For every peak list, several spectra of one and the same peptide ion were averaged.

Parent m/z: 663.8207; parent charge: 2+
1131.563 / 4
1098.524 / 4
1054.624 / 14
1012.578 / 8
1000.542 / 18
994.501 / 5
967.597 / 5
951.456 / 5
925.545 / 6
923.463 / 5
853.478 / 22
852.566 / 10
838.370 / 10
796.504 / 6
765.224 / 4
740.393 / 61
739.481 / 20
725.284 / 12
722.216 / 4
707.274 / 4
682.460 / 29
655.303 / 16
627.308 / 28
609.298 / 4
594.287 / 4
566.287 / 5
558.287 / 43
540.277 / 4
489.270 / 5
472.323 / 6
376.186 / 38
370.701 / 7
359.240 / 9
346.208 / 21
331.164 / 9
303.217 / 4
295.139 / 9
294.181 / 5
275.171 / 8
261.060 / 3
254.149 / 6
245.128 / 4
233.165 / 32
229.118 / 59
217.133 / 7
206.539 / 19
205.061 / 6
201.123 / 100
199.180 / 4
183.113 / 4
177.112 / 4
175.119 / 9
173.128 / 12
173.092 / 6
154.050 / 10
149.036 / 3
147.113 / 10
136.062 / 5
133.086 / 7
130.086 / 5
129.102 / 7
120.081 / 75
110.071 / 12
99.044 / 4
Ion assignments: 147.113 y1 +K, 275.171 y3 +GA, 346.208 y4 +A, 558.287 y6 +PD, 725.284 y7 +S(+79.97), 838.370 y8 +L, 951.456 y9 +L, 1098.524 y10 +F, 229.118 b2 +DI, 376.186 b3 +F, 489.270 b4 +L, 129.102 y1-H2O, 130.086 y1-NH3, 540.277 y6-H2O, 627.308 y7-H3PO4, 707.274 y7-H2O, 740.393 y8-H3PO4, 370.701 y8-H3PO4 2+, 853.478 y9-H3PO4, 1000.542 y10-H3PO4, 201.123 a2, 655.303 p-NH3 2+, 120.081 imm F
Rank 1: DIFLLS(+79.97)PDAGAK
Chance of being right: 99%
Modifications: phosphorylation on S6
Cleavages seen: 8 of 11
Protein: Methionine--tRNA ligase (metG, P00959)
Residues: 660-671
Protein's organism: Escherichia coli
Order taken from the database: D1-I2, P7-D8, G10-A11

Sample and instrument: The sample is from Escherichia coli. Precursor fragmentation: HCD.